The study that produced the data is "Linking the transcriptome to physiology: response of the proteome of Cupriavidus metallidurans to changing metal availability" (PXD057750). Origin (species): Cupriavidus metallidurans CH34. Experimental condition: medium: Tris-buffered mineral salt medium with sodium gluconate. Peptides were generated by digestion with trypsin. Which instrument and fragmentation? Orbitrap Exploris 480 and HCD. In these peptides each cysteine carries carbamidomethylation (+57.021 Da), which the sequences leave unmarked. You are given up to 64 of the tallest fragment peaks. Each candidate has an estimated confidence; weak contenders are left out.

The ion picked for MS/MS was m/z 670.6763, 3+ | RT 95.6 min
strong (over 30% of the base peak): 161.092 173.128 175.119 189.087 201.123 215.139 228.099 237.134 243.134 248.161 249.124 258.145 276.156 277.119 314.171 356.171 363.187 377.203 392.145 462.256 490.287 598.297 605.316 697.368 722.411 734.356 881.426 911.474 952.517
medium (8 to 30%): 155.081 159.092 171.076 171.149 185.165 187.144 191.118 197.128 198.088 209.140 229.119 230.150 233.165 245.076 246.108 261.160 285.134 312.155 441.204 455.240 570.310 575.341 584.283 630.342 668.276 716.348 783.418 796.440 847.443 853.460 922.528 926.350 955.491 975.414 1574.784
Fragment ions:
a2+: 161.092
y2+: 248.161
b2+: 189.087
y3+: 363.187
b3-H2O+: 228.099
y17++: 911.474
int(GIS): 258.145
y6+: 722.411
y4+: 462.256
b2-H2O+: 171.076
y5+: 575.341
y8+: 922.528
y14++: 783.418
b3+: 246.108
b10+: 975.414
y15++: 847.443
y2-H2O+: 230.150
Best match: TSGAQSDRDGISLFLVDTK
Match probability: 99%
Theoretical neutral mass: 2009.0065 Da | Error: +0.3 ppm | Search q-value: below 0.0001 | Source protein: Acyl-CoA dehydrogenase (Rmet_0945, Q1LPU5) | Location: 164-182 | Species: Cupriavidus metallidurans | Observed mass: 2009.007 Da